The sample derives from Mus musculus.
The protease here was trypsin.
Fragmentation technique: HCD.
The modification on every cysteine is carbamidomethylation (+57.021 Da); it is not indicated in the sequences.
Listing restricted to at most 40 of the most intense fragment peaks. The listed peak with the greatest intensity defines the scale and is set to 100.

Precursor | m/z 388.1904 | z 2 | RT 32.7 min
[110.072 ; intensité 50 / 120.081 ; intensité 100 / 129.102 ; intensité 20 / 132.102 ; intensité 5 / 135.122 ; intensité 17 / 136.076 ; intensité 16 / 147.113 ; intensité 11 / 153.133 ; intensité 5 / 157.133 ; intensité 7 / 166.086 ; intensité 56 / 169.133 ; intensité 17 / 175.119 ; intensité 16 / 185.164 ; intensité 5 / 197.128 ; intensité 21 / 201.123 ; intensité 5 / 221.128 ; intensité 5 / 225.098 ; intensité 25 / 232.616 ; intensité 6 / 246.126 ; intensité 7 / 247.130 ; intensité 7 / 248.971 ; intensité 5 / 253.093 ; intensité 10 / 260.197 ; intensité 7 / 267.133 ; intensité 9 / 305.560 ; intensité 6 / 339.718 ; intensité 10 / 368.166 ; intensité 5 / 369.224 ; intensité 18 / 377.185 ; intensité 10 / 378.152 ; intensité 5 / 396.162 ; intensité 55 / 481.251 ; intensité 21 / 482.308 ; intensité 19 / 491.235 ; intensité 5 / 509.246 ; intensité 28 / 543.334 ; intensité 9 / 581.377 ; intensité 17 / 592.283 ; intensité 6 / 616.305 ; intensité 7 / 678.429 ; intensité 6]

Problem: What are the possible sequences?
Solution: HSGNITF (confidence 90%)

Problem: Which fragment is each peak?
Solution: 110.072 imm H; 120.081 imm F; 166.086 y1+; 225.098 b2+; 267.133 y2+; 368.166 a4+; 378.152 b4-H2O+; 396.162 b4+; 481.251 a5+; 491.235 b5-H2O+; 509.246 b5+; 592.283 b6-H2O+